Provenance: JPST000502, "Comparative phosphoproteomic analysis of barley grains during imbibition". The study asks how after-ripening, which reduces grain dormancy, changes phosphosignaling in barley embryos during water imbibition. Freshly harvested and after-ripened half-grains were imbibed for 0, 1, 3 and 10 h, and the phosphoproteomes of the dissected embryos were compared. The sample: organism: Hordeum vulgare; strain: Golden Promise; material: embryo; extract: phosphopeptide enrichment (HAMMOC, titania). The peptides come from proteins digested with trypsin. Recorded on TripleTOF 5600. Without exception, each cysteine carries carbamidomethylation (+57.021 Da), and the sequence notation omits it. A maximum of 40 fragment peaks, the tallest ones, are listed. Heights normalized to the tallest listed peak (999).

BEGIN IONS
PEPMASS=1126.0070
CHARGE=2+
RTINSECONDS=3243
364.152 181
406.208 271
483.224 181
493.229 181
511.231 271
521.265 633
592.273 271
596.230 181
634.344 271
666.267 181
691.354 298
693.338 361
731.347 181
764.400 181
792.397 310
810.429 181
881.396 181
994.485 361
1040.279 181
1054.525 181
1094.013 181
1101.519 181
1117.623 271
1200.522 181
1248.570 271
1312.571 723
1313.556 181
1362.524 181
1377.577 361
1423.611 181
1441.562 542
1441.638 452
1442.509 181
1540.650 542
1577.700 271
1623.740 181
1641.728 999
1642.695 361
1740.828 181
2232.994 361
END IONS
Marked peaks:
mz,ion
364.152,b3
521.265,y5
592.273,b5-H2O
634.344,y6
691.354,y7
693.338,b6-H2O
792.397,y8
994.485,y10
1094.013,p-CH4SO++
1200.522,b11
1248.570,y14-CH4SO
1312.571,y14
1423.611,y15-H2O
1441.638,y15
1540.650,y16
1623.740,y17-H2O
1641.728,y17
1740.828,y18
Match: EAYFVTVEGM[Oxidation]GGDSTGLDTSAK
Conf.: 0.99
Modifications: oxidation on M10; Backbone bonds with an ion: 12 of 21; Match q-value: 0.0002